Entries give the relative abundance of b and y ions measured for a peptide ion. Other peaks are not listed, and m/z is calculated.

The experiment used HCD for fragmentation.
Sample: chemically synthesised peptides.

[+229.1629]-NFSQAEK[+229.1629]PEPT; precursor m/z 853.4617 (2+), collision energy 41
[217.12, 590] [y2] | [344.21, 890] [b1] | [443.21, 60] [y4]
[491.28, 470] [b2] | [578.31, 510] [b3] | [632.36, 400] [b7²⁺]
[680.88, 90] [b8²⁺] | [706.37, 800] [b4] | [745.41, 360] [b9²⁺]
[777.41, 630] [b5] | [800.47, 250] [y5] | [906.45, 1000] [b6]
[929.51, 80] [y6] | [1000.55, 120] [y7] | [1128.61, 40] [y8]
[1215.64, 50] [y9] | [1263.71, 50] [b7]

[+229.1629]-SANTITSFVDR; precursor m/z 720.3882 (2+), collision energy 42
[175.12, 1000] [y1] | [290.15, 60] [y2] | [312.16, 20] [y5²⁺]
[317.20, 290] [b1] | [388.24, 140] [b2] | [389.21, 30] [y3]
[502.28, 210] [b3] | [536.28, 60] [y4] | [603.33, 360] [b4]
[623.31, 60] [y5] | [716.41, 150] [b5] | [724.36, 80] [y6]
[817.46, 70] [b6] | [837.45, 50] [y7] | [904.49, 80] [b7]
[1052.54, 40] [y9] | [1123.57, 50] [y10] | [1265.66, 60] [b10]

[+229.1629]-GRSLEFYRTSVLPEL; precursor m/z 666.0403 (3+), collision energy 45
[132.10, 871] [y1] | [222.15, 548] [b2²⁺] | [261.14, 129] [y2]
[265.67, 226] [b3²⁺] | [287.19, 258] [b1] | [322.21, 97] [b4²⁺]
[358.20, 839] [y3] | [386.73, 1000] [b5²⁺] | [443.29, 323] [b2]
[460.26, 709] [b6²⁺] | [471.28, 97] [y4] | [541.80, 581] [b7²⁺]
[619.85, 419] [b8²⁺] | [657.38, 97] [y6] | [670.37, 387] [b9²⁺]
[713.89, 1000] [b10²⁺] | [763.42, 968] [b11²⁺] | [772.45, 452] [b5]
[919.52, 323] [b6] | [1082.58, 258] [b7] | [1353.70, 97] [y11]

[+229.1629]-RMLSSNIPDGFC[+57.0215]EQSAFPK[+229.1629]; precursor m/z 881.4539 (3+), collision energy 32
[237.17, 44] [y2²⁺] | [376.28, 178] [y1] | [386.27, 22] [b1]
[459.76, 133] [b6²⁺] | [473.33, 1000] [y2] | [516.30, 133] [b7²⁺]
[517.31, 44] [b2] | [564.82, 22] [b8²⁺] | [620.40, 267] [y3]
[622.34, 355] [b9²⁺] | [650.85, 67] [b10²⁺] | [691.43, 156] [y4]
[778.47, 222] [y5] | [804.40, 44] [b12²⁺] | [806.39, 67] [y12²⁺]
[868.92, 67] [b13²⁺] | [906.52, 67] [y6] | [918.50, 89] [b6]
[919.95, 44] [y14²⁺] | [932.95, 67] [b14²⁺] | [963.47, 22] [y15²⁺]
[976.46, 44] [b15²⁺] | [1011.98, 67] [b16²⁺] | [1031.59, 133] [b7]
[1035.57, 44] [y7] | [1243.67, 89] [b9] | [1399.69, 22] [y10]

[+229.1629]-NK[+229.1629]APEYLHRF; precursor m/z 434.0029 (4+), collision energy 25
[166.09, 30] [y1] | [230.13, 110] [y3²⁺] | [286.67, 90] [y4²⁺]
[322.19, 50] [y2] | [344.21, 10] [b1] | [351.24, 220] [b2²⁺]
[368.20, 130] [y5²⁺] | [386.76, 600] [b3²⁺] | [459.25, 550] [y3]
[481.25, 40] [y7²⁺] | [499.81, 1000] [b5²⁺] | [572.33, 210] [y4]
[581.34, 480] [b6²⁺] | [637.88, 50] [b7²⁺] | [735.39, 80] [y5]
[864.44, 10] [y6] | [961.49, 10] [y7]